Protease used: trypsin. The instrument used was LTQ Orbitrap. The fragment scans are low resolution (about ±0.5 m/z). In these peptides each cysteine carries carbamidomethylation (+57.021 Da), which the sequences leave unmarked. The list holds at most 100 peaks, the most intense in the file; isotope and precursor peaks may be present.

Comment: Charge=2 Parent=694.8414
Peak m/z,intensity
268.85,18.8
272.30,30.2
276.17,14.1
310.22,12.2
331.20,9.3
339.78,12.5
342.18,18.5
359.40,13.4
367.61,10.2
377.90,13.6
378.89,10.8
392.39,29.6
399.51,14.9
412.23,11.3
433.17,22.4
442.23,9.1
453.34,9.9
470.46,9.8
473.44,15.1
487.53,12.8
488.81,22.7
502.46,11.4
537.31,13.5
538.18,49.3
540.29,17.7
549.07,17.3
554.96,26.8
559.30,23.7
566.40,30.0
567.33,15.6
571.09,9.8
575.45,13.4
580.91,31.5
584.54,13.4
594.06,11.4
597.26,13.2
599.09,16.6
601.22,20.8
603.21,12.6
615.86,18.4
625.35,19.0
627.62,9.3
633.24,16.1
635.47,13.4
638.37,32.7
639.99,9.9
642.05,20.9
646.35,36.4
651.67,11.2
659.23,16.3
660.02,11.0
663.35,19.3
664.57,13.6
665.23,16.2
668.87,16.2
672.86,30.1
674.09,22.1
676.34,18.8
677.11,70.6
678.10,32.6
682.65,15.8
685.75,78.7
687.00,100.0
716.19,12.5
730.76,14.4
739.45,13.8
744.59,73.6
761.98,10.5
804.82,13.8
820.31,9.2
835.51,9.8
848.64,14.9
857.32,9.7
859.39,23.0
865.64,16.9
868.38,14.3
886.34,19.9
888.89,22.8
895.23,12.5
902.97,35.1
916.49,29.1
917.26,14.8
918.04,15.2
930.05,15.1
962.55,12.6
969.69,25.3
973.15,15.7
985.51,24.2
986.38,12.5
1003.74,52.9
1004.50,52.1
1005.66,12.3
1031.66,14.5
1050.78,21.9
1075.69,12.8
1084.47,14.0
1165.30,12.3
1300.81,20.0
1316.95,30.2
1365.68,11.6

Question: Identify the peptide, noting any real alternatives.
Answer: GKEASGDAGEKSPR
Certainty: confident, 99%

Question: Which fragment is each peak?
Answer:
y2+: 272.30
y3+: 359.40
b5+: 473.44
y4+: 487.53
a6+ or y10++: 502.46
y11++: 538.18
precursor-H2O++: 685.75
y7+: 744.59
y8+: 859.39
y9+: 916.49
y10+: 1003.74